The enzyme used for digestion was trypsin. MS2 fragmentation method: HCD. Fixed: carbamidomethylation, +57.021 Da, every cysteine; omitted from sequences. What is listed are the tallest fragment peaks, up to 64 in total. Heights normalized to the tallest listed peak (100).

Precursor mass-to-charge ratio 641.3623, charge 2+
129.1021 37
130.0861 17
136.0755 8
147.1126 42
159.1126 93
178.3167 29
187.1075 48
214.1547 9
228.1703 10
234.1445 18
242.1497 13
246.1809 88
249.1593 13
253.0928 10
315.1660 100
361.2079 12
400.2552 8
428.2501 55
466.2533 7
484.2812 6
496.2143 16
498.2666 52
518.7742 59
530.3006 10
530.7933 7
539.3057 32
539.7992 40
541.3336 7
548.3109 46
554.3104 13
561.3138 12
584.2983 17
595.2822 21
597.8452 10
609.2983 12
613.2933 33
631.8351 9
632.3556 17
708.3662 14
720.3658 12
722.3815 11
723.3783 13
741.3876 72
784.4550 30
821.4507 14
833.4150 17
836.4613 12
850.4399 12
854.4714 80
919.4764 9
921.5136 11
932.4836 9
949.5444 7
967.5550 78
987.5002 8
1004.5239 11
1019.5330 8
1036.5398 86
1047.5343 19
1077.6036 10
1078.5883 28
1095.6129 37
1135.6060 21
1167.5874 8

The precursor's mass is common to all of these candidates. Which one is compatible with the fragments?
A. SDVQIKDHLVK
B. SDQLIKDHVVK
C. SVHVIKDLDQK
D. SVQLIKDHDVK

D fits best.

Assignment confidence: very high
Peaks accounted for:
315.1660,b3
159.1126,a2
246.1809,y2
1036.5398,b9
854.4714,y7
967.5550,y8
741.3876,y6
518.7742,b9^2
428.2501,b4
498.2666,y4
187.1075,b2
548.3109,y9^2
147.1126,y1
539.7992,y9-NH3^2
129.1021,y1-H2O
1095.6129,y9
613.2933,y5
539.3057,y9-H2O^2
784.4550,b7
1078.5883,y9-NH3
595.2822,y5-H2O
1135.6060,b10
632.3556,precursor-H2O^2
130.0861,y1-NH3
496.2143,int. KDHD
242.1497,int. QL
723.3783,y6-H2O
361.2079,y3
836.4613,y7-H2O
921.5136,b8
253.0928,int. DH
228.1703,y2-H2O
597.8452,y10^2
1077.6036,y9-H2O
214.1547,int. QL-CO
400.2552,a4
541.3336,b5
949.5444,y8-H2O
484.2812,y8^2
Probable second peptide in the scan: IYQRPFGGQSK, 2+, precursor 640.84. Ions: y2 234.1445, b4 561.3138, y7 720.3658, b8 919.4764, y9 1004.5239, b9 1047.5343, y10 1167.5874